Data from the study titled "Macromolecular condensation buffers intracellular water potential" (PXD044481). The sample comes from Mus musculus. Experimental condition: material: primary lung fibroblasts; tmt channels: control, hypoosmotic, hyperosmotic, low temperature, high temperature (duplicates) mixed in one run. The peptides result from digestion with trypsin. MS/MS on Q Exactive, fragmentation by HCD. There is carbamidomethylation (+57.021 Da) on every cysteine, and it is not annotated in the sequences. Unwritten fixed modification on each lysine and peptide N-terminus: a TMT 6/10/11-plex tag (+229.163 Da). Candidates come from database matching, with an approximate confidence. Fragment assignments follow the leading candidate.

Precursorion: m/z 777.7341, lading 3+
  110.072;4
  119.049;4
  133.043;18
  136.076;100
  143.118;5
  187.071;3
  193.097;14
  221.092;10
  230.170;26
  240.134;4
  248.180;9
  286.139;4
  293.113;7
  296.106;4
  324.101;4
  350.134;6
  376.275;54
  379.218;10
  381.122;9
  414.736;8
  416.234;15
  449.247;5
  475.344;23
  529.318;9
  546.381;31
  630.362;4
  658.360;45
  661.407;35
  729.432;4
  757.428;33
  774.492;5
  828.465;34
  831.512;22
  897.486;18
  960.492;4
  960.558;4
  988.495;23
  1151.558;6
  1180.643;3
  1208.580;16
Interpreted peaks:
mz,ion
376.275,y1
475.344,y2
546.381,y3
661.407,y4
774.492,y5
831.512,y6
960.558,y7
1180.643,y9
416.234,b2
529.318,b3
658.360,b4
757.428,b5
828.465,b6
988.495,b7
1151.558,b8
1208.580,b9
630.362,a4
729.432,a5
187.071,EG internal
193.097,YG-CO internal
221.092,YG internal
286.139,GID internal
293.113,YE internal
296.106,CY-CO internal
324.101,CY internal
350.134,GYE internal
381.122,CYG internal
133.043,Imm-C(cam)
136.076,Imm-Y
230.170,intact tag
Best match: ADIEVACYGYEGIDAVK [99%]
Modifications: only the fixed ones | Monoisotopic mass: 2330.1870 Da | Precursor error: -2.8 ppm | Share of listed intensity explained: 89% | From protein: Eukaryotic translation initiation factor 2 subunit 1 (Eif2s1, Q6ZWX6) | Protein positions: 193-209 | Organism: Mus musculus | Precursor neutral mass: 2330.180 Da | Stretches of unproven order: A1-D2